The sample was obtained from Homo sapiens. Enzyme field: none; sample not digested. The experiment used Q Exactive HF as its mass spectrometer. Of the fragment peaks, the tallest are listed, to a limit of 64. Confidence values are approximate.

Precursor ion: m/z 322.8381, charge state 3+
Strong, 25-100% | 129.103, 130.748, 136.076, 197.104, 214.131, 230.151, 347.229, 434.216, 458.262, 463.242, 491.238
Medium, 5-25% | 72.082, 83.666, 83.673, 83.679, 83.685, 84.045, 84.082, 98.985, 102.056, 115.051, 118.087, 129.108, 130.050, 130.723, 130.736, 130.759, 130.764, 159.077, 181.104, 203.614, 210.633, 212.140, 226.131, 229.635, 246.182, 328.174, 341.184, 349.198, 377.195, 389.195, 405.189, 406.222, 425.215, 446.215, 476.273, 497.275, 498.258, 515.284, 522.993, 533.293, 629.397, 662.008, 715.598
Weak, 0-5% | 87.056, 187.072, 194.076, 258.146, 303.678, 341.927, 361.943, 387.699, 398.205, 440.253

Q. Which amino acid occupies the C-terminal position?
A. Valine, written V.

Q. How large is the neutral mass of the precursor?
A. 965.492 Da, found by subtracting 1.00728 from the m/z and multiplying the difference by 3.

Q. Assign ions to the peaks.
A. immonium V = 72.08, immonium E-H2O = 84.05, immonium K-NH3 = 84.08, int(GG-CO) = 87.06, immonium E = 102.06, int(GG) = 115.05, y1 = 118.09, immonium Y = 136.08, int(GE-CO) = 159.08, int(GE) = 187.07, b2-NH3 = 197.10, int(TK-H2O) = 212.14, b2 = 214.13, y4-H2O(2+) = 229.64, int(TK) = 230.15, y2 = 246.18, y5-H2O(2+) = 258.15, y3 = 347.23, a3 = 349.20, b3 = 377.20, a4 = 406.22, b8(2+) = 425.22, b4 = 434.22, y4-H2O = 458.26, a5 = 463.24, y4 = 476.27, b5 = 491.24, y5-H2O = 515.28, y5 = 533.29

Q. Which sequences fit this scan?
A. GRYGGETKV, almost certain

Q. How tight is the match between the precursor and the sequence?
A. Against the calculated m/z of 322.8383, the error is -0.6 ppm.

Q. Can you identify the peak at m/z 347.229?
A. m/z: 347.229 | Ion: y3 | Description: the last 3 residues (TKV), charge 1+